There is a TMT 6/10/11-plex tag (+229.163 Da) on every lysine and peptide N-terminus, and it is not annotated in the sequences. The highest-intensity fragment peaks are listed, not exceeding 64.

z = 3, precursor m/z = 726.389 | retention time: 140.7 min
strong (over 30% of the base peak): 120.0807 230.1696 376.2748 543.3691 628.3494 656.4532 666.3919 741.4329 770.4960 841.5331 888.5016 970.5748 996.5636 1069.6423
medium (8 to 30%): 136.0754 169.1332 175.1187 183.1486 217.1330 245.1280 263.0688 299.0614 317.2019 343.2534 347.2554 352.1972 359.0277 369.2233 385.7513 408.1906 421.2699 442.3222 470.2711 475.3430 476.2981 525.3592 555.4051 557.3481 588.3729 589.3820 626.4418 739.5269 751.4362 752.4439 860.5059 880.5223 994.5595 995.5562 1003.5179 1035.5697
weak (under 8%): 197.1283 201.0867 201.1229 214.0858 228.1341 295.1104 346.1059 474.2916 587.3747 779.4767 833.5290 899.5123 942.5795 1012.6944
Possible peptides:
1. SPVDLFFM(ox)DTLPVTPPR | 0.99
Intensity explained: 36%; From protein: DNA-directed RNA polymerase I subunit RPA1 (RpI1, P91875); Protein positions: 290-306
Ion assignments:
ion	m/z
y6	666.3919
b5	741.4329
imm(F)	120.0807
b4	628.3494
b6	888.5016
tag ion	230.1696
y3	369.2233
y9	995.5562
y4	470.2711
y3-NH3	352.1972
b7	1035.5697
a6	860.5059
b1	317.2019
y8	880.5223
y1	175.1187
y7	779.4767
Probable co-eluting peptide: VLLAIADSYEFDQLPVR [z=3] - b2 442.3222, b3 555.4051, b4 626.4418, b5 739.5269, y8 1003.5179

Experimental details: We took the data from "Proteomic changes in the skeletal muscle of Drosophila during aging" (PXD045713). Sample species: Drosophila melanogaster. The sample: run type: fraction series; strain: w1118; material: thorax (skeletal muscle), male; mixed conditions: age 1 week and 8 weeks; fraction: 9. The digesting enzyme was trypsin. Spectra were acquired by HCD fragmentation; the instrument was Orbitrap Fusion.